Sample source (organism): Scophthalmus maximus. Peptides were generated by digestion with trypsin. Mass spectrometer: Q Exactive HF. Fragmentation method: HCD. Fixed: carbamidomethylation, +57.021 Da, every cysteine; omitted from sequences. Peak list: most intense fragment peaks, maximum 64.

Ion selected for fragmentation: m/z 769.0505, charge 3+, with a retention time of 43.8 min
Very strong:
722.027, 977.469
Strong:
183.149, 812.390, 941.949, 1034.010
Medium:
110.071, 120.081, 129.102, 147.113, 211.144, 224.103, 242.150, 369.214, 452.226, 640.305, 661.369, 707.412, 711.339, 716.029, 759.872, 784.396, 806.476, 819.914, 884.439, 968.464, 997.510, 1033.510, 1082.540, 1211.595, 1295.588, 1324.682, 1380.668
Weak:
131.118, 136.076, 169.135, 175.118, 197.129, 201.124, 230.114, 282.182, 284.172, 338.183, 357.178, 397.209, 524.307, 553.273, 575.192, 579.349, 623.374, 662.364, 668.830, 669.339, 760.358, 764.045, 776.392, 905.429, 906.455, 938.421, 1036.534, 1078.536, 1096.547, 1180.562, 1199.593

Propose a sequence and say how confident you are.
PVATPIQVTQDDDITASTGYGR (99%)

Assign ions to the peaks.
y1 175.118, y4 452.226, y5 553.273, y6 640.305, y7 711.339, y8 812.390, b2 197.129, b4 369.214, b6 579.349, b7 707.412, b8 806.476, b13 1380.668, a2 169.135, imm. Y 136.076

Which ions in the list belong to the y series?
y1, y4, y5, y6, y7 and y8.

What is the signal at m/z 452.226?
Peak m/z 452.226 -> y4: the last 4 residues (GYGR), charge 1+.